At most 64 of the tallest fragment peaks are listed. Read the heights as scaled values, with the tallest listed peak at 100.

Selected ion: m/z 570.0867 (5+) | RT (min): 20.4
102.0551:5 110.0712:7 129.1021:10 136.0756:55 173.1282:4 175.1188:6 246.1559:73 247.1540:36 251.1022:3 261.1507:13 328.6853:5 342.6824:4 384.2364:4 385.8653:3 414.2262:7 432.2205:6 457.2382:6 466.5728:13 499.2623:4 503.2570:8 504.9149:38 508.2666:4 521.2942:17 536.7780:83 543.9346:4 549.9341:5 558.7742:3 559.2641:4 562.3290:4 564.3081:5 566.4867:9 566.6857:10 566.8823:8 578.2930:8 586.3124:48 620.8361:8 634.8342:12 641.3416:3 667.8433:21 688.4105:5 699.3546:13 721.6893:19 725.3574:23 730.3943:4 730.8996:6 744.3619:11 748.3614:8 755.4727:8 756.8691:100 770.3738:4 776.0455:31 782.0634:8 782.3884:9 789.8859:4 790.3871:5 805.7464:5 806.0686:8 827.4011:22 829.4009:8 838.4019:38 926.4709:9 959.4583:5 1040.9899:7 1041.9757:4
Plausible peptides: {"GRLGHYGNRGSLEDYVGNREIAADAR": "firm"}
Modifications: none; Elemental formula: C119H188N42O40; Explained intensity: 78%; Backbone bonds with an ion: 15 of 25; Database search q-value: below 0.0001; Protein's organism: Akkermansia muciniphila; Residues the ladder does not order: G1-G4, G7-S11, N18-E20, A23-D24
Matched peaks: E immonium at 102.06, H immonium at 110.07, Y immonium at 136.08, y1 at 175.12, y2 at 246.16, b5 2+ at 261.15, b6 2+ at 342.68, b4 at 384.24, b11 3+ at 385.87, y4 at 432.22, b13 3+ at 466.57, y9-H2O 2+ at 499.26, y5 at 503.26, b14 3+ at 504.91, y9 2+ at 508.27, b5 at 521.29, y10 2+ at 536.78, b15 3+ at 559.26, precursor-H2O 5+ at 566.49, precursor-NH3 5+ at 566.69, precursor-NH3 5+ M+1 at 566.88, b11 2+ at 578.29, y11 2+ at 586.31, b12 2+ at 634.83, y12 2+ at 667.84, b13 2+ at 699.35, y20 3+ at 721.69, y13 2+ at 725.36, b20 3+ at 744.36, b14-NH3 2+ at 748.36, b14 2+ at 756.87, y21 3+ at 776.05, b21 3+ at 782.06, y14 2+ at 789.89, y14 2+ M+1 at 790.39, b15 2+ at 838.40

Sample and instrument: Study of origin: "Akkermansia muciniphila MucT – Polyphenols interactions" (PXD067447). Taxon: Akkermansia muciniphila ATCC BAA-835. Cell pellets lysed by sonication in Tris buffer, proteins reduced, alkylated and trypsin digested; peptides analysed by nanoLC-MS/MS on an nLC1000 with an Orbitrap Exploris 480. Experimental condition: strain: MucT (ATCC BAA-835); material: cells; medium: basal medium; treatment: vehicle control; time: 21 h. The proteins had been digested by trypsin. Instrument used: Orbitrap Exploris 480. Fragmentation used: HCD.